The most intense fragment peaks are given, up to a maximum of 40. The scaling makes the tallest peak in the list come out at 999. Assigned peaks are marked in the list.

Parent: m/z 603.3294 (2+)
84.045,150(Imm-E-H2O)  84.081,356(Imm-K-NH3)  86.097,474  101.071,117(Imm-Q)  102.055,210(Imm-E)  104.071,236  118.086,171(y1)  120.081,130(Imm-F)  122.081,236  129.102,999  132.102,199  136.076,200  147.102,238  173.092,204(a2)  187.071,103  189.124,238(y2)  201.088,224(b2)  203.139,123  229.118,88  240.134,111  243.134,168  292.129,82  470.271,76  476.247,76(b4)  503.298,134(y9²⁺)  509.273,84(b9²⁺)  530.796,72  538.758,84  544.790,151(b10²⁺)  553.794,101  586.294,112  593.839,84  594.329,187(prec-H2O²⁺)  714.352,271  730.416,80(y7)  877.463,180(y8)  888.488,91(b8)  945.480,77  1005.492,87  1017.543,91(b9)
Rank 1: AEKFKVQGEAV (prob. 99%)
Modified residues: none
Chemical formula: C54H88N14O17
Matched intensity: 41%
Bond coverage: 6 of 10

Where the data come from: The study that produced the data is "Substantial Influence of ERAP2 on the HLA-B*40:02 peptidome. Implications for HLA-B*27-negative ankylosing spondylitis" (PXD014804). The origin of the sample is Homo sapiens. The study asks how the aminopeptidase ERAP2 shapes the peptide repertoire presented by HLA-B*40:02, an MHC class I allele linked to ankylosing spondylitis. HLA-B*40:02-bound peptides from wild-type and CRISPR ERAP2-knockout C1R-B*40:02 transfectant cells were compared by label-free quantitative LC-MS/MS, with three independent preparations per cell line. The analysis was done without digesting the sample with a protease. These are HCD spectra acquired on Q Exactive.